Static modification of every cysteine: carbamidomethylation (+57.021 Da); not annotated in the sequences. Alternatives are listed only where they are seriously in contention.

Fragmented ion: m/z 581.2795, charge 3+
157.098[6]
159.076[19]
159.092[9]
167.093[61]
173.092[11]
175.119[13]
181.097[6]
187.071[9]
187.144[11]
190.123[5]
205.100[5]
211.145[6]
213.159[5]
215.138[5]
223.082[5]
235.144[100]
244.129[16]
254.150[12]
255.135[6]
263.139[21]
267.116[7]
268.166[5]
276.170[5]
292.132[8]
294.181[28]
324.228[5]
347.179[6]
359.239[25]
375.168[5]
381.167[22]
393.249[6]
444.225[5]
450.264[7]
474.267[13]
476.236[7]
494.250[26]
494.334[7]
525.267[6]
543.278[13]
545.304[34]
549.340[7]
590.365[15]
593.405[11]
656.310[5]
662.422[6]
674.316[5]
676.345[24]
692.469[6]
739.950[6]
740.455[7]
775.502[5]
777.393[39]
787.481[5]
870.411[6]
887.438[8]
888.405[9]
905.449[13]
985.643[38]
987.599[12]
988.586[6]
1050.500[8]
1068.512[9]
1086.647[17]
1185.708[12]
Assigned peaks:
175.12: y1 +R
359.24: y3 +AL
474.27: y4 +D
545.30: y5 +A
676.35: y6 +M
777.39: y7 +T
905.45: y8 +Q
1068.51: y9 +Y
187.07: b2 +N(deam)A
543.28: b6
674.32: b7 +M
887.44: y8-18
444.23: y8-18^2
1050.50: y9-18
525.27: b6-18
656.31: b7-18
159.08: a2
244.13: internal-TAA
375.17: internal-TAAM
Peptide call: N(deam)AITAAMYQTMADALR, probability 98%
Modifications: deamidation on N1
Precursor error: -0.5 ppm
Explained intensity: 32%
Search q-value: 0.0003
Protein: Enoyl-CoA hydratase/carnithine racemase (Rmet_0389, Q1LRF1)
Precursor neutral mass: 1740.817 Da
Residues whose order the peaks leave open: N1-A2, I3-A6, A14-L15

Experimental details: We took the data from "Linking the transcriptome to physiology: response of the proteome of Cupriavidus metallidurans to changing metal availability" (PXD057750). Origin (species): Cupriavidus metallidurans CH34. Sample conditions: medium: Tris-buffered mineral salt medium with sodium gluconate. Enzyme: trypsin. Acquisition details: instrument Orbitrap Exploris 480, fragmentation HCD.